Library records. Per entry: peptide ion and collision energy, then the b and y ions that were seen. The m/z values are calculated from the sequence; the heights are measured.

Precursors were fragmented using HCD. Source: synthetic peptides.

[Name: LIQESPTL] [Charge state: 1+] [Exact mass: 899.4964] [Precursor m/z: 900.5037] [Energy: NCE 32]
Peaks
• 132.102:20 [y1]
• 227.175:250 [b2]
• 233.150:180 [y2]
• 330.202:999 [y3]
• 355.234:470 [b3]
• 417.234:410 [y4]
• 484.277:250 [b4]
• 571.309:140 [b5]
• 674.336:40 [y6]
• 787.420:20 [y7]

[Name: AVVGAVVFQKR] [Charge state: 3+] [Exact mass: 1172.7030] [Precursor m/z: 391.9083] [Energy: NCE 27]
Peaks
• 171.113:440 [b2]
• 175.119:200 [y1]
• 270.181:60 [b3]
• 289.674:50 [y4(2+)]
• 303.214:60 [y2]
• 327.203:220 [b4]
• 339.208:130 [y5(2+)]
• 388.742:310 [y6(2+)]
• 424.261:210 [y7(2+)]
• 431.272:130 [y3]
• 452.772:999 [y8(2+)]
• 502.306:799 [y9(2+)]
• 551.840:30 [y10(2+)]
• 578.341:679 [y4]
• 677.409:879 [y5]
• 776.478:230 [y6]
• 847.515:100 [y7]
• 904.536:280 [y8]

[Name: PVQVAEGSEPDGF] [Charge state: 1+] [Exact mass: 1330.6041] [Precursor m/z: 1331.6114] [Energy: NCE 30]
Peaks
• 197.128:110 [b2]
• 325.187:999 [b3]
• 338.135:40 [y3]
• 424.255:410 [b4]
• 435.187:589 [y4]
• 495.293:280 [b5]
• 564.230:30 [y5]
• 624.335:230 [b6]
• 681.357:120 [b7]
• 768.389:90 [b8]
• 837.326:30 [y8]
• 897.431:150 [b9]
• 908.363:80 [y9]
• 994.484:20 [b10]
• 1166.532:20 [b12]